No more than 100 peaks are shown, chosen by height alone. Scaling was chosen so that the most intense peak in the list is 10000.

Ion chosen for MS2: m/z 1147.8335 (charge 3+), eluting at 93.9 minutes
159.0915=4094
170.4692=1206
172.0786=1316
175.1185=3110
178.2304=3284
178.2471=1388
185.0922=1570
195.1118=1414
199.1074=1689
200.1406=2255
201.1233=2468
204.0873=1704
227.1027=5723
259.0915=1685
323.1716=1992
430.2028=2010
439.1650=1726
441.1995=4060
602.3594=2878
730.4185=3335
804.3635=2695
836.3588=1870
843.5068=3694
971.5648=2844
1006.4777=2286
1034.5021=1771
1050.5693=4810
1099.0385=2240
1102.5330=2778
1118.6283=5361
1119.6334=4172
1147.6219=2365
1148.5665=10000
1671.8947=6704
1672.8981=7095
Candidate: KAS[Phospho]DDGGDS[Phospho]PEHDADIPEVDLFQLQVNTLR (prob. 90%)
Formula: C139H219N39O59P2
Theoretical neutral mass: 3440.4811 Da
Intensity explained: 42%
Bonds covered: 8 of 29
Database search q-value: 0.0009
Protein's organism: Mus musculus
Residues whose order the peaks leave open: K1-A2, S3-I16, P17-L21, V26-L29
Peak labels:
175.12 y1
200.14 b2
441.20 int PEVD
602.36 y5
730.42 y6
843.51 y7
971.56 y8
1118.63 y9
1119.63 y9 M+1
1671.89 y14
1672.90 y14 M+1

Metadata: The analysed material came from Mus musculus. Mice were injected in the cortex or striatum with mouse alpha-synuclein preformed fibrils (PFFs) or monomeric alpha-synuclein as control to model early synucleinopathy. Phosphoproteomics of sensorimotor cortex homogenates 3 months post-injection compares PFF- versus monomer-injected animals for each injection site. Recorded for this sample: strain: C57; material: sensorimotor cortex homogenate; treatment: monomeric alpha-synuclein (control); time: 3 months post-injection; extract: phosphopeptide enrichment (PolyMAC). Peptides were generated by digestion with trypsin. Fragmentation was carried out by HCD, with Orbitrap Fusion Lumos as the instrument.